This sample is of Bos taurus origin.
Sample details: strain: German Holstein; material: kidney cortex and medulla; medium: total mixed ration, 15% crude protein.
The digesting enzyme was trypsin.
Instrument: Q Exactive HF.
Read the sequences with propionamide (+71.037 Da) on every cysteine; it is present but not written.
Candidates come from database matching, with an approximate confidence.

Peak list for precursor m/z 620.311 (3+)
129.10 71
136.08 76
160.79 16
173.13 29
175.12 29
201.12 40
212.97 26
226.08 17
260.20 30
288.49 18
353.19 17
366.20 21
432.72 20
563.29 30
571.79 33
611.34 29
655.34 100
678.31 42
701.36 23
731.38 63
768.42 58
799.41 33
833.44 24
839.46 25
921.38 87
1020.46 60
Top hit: DLKPSNLAVNEDCELK (highly likely)
Mods: only the fixed ones
Formula: C78H131N21O29S
Theoretical neutral mass: 1857.9142 Da
Share of listed intensity explained: 53%
Backbone bonds with an ion: 7 of 15
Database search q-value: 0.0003
Order not shown by the fragments: D1-N6, N10-E11, C13-E14, L15-K16
Marked peaks: 260.20 y2 +LK, 563.29 y4 +CE, 678.31 y5 +D, 921.38 y7 +NE, 1020.46 y8 +V, 655.34 b6, 768.42 b7 +L, 839.46 b8 +A, 129.10 y1-H2O, 201.12 a2